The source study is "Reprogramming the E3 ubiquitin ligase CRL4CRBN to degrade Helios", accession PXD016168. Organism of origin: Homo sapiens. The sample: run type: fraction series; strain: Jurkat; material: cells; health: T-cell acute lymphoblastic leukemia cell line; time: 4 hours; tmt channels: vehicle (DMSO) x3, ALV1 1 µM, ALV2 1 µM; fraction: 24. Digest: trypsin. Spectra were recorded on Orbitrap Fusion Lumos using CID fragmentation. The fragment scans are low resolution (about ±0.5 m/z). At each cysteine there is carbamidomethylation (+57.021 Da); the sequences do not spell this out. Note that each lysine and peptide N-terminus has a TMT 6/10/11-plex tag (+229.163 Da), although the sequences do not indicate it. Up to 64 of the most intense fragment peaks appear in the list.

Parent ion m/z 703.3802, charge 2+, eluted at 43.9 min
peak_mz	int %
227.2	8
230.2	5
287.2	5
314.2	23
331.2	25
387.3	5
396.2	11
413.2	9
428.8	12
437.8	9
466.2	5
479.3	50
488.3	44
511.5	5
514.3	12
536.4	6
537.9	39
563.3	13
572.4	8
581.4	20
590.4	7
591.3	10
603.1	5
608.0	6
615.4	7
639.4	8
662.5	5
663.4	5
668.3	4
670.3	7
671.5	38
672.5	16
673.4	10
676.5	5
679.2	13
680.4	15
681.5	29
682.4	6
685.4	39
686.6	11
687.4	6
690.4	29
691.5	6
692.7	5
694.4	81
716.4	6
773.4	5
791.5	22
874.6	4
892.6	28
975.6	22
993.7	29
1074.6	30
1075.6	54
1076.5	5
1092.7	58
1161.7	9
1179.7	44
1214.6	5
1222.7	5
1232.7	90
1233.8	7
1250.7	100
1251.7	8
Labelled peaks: [(227.2, "y2"), (314.2, "y3"), (413.2, "y4"), (514.3, "y5"), (615.4, "y6"), (716.4, "y7"), (1075.6, "y10"), (331.2, "b1"), (591.3, "b3"), (690.4, "b4"), (791.5, "b5"), (892.6, "b6"), (993.7, "b7"), (1092.7, "b8"), (1179.7, "b9"), (1250.7, "b10"), (396.2, "y4-NH3"), (773.4, "b5-H2O"), (874.6, "b6-H2O"), (975.6, "b7-H2O"), (1074.6, "b8-H2O"), (1161.7, "b9-H2O"), (1232.7, "b10-H2O"), (563.3, "a3"), (662.5, "a4"), (1222.7, "a10"), (694.4, "prec-H2O^2"), (691.5, "b4+i"), (1076.5, "y10+i"), (1233.8, "b10-H2O+i"), (1251.7, "b10+i")]
Leading candidate: TPYVTTTVSAH
Confidence: 0.99
Mods: only the fixed ones; Calculated monoisotopic mass: 1404.7452 Da; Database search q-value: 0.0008; Protein match: Gamma-tubulin complex component 2 (TUBGCP2, Q9BSJ2); Residues: 37-47; Organism: Homo sapiens; Neutral mass: 1404.746 Da; Specificity: one end was not made by the enzyme; Stretches of unproven order: P2-Y3